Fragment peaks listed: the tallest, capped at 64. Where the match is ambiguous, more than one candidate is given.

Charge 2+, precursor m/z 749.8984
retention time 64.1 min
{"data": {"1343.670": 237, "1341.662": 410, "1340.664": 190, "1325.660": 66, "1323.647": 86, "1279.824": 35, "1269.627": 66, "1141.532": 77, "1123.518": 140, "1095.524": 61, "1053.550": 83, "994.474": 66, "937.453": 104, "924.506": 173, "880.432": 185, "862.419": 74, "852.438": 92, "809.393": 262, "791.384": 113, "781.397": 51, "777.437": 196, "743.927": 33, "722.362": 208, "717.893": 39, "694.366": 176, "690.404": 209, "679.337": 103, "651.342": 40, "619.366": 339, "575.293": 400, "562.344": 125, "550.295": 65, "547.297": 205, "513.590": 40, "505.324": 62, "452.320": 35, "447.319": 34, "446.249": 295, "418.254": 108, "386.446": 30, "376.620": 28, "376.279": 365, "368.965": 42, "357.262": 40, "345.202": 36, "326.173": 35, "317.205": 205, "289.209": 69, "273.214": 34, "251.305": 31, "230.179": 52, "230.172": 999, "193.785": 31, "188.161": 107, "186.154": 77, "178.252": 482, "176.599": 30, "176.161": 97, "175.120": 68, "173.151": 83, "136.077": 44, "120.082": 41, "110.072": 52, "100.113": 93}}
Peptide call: (tmt)-SEEFSAGGEK(tmt)
Probability correct: 0.99
Lower-ranked matches: n/a
Molecular formula: C59[13C]8H105N13[15N]2O23 | Theoretical neutral mass: 1497.7717 Da | Precursor error: +7.0 ppm | Bond coverage: 9 of 9 | Protein: Ferric uptake regulator, Fur family (Dhaf_3001, B8FYV1) | Protein positions: 71-80 | Species: Desulfitobacterium hafniense | Order not shown by the fragments: none
What each peak is:
  376.28 y1+
  505.32 y2+
  562.34 y3+
  619.37 y4+
  690.40 y5+
  777.44 y6+
  924.51 y7+
  1053.55 y8+
  317.21 b1+
  446.25 b2+
  575.29 b3+
  722.36 b4+
  809.39 b5+
  880.43 b6+
  937.45 b7+
  994.47 b8+
  1123.52 b9+
  791.38 b5-H2O+
  862.42 b6-H2O+
  289.21 a1+
  418.25 a2+
  547.30 a3+
  694.37 a4+
  781.40 a5+
  852.44 a6+
  1095.52 a9+
  120.08 imm F
  230.17 cleaved tag

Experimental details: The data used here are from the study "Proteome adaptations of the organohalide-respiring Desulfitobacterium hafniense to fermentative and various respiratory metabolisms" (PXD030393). The material is from Desulfitobacterium hafniense DCB-2. Digestion enzyme: trypsin. Instrument: Orbitrap Fusion Lumos (fragmentation by HCD).